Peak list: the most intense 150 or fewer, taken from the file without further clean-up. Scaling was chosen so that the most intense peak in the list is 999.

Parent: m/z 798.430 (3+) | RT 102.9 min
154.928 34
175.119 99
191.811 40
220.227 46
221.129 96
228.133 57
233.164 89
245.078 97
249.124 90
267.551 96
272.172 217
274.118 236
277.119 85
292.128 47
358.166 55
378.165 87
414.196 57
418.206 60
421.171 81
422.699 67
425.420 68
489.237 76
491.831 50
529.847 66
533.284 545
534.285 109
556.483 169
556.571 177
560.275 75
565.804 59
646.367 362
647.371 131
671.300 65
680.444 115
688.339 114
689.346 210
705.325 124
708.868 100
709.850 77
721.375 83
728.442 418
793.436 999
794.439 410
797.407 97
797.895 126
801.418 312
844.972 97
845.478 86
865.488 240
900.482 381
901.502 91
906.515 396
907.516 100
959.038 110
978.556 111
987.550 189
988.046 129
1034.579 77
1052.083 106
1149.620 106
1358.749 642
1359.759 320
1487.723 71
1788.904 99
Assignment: (+43.01)-TFEGNLTTKPINGAIFIFNPR (probable)
Modified residues: carbamylation on the N-terminus | Cleavages seen: 12 of 20 | Taxon: Homo sapiens | Precursor neutral mass: 2392.268 Da | Residues whose order the peaks leave open: T1-F2, G4-L6, T7-K9, P10-N12, F18-N19
Annotated peaks:
- 175.119: y1
- 228.133: int(NL)
- 249.124: int(FE-CO)
- 272.172: y2
- 274.118: b2-H2O
- 277.119: int(FE)
- 292.128: b2
- 414.196: int(EGNL)
- 421.171: b3
- 533.284: y4
- 534.285: y4 isotope
- 646.367: y5
- 647.371: y5 isotope
- 705.325: b6
- 708.868: b13²⁺
- 793.436: y6
- 794.439: y6 isotope
- 844.972: y15²⁺
- 845.478: y15²⁺ isotope
- 906.515: y7
- 907.516: y7 isotope
- 1034.579: y9
- 1358.749: y12
- 1359.759: y12 isotope

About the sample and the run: Origin (species): Homo sapiens. The peptides come from proteins digested with trypsin. The experiment used HCD for fragmentation.